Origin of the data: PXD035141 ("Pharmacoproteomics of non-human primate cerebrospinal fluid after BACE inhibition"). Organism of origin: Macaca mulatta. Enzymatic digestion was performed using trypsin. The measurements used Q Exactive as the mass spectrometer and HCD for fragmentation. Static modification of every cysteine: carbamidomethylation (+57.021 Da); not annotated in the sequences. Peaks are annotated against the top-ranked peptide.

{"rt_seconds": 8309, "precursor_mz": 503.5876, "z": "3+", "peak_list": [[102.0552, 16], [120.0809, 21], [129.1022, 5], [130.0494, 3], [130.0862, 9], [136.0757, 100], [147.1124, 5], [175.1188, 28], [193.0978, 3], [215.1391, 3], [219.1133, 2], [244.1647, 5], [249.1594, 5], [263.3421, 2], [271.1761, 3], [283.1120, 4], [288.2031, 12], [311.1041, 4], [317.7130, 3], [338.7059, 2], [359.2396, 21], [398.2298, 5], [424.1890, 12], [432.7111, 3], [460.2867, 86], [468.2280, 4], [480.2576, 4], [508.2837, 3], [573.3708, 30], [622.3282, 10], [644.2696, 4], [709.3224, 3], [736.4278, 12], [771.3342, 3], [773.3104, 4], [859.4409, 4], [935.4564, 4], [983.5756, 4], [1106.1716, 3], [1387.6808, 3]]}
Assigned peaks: imm. E 102.0552 | imm. Y 136.0757 | y1 175.1188 | int(IT) 215.1391 | y2-NH3 271.1761 | a2 283.1120 | y2 288.2031 | b2 311.1041 | y3 359.2396 | b3 424.1890 | y4 460.2867 | y5 573.3708 | b5 644.2696 | b6-CH4SO 709.3224 | y6 736.4278 | b6 773.3104
Match: M(ox)YLGYEYITAIR
Match probability: 99%
Other possibilities: -
PTMs: oxidation on M1; Formula: C70H105N15O20S; Monoisotopic mass: 1507.7381 Da; Backbone bonds with an ion: 9 of 11; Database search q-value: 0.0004; Neutral mass: 1507.741 Da; Order taken from the database: M1-Y2, G4-Y5